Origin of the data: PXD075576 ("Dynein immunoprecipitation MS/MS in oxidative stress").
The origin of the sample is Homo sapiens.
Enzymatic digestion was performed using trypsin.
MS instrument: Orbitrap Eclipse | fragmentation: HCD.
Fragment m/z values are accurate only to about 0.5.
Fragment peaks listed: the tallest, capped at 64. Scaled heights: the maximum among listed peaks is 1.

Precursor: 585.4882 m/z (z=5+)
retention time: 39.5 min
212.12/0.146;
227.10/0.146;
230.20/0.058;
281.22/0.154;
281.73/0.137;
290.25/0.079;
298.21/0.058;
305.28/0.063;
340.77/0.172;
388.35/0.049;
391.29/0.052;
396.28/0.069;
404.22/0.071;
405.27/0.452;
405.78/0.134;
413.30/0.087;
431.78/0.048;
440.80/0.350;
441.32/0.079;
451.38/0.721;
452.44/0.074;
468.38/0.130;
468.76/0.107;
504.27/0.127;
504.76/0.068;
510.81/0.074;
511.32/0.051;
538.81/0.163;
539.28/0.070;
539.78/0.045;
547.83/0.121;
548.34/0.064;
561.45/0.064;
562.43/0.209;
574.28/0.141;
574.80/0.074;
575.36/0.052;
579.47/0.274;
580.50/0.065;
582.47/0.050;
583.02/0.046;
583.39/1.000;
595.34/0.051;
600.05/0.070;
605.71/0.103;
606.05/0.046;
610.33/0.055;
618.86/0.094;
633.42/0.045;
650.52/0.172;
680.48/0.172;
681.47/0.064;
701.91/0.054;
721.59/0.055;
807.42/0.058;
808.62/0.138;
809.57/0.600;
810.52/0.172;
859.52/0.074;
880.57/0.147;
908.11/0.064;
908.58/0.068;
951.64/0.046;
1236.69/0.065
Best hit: [TMTpro]-YDPEAASAPGSGNPC[Carbamidomethyl]HEASAAQK[TMTpro]
Estimated probability: 99%
PTMs: a TMTpro tag on the N-terminus, carbamidomethylation on C15 and a TMTpro tag on K23
Monoisotopic mass: 2922.4063 Da
Share of listed intensity explained: 54%
Cleavages seen: 14 of 22
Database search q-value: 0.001
From protein: Dermcidin (DCD, P81605)
Neutral mass: 2922.405 Da
Residues the ladder does not order: S7-A8, G10-N13, P14-A18
Fragment assignments: 583.39: b2, 451.38: y1, 809.57: b4, 579.47: y2, 562.43: y2-17, 650.52: y3, 340.77: b3^2, 810.52: b4 13C, 680.48: b3, 880.57: b5, 808.62: y5, 468.38: b1, 605.71: y15^3, 290.25: y2^2, 859.52: y14^2, 452.44: y1 13C, 580.50: y2 13C, 681.47: b3 13C, 908.11: y15^2, 561.45: y2-18, 721.59: y4, 701.91: y10^2, 951.64: b6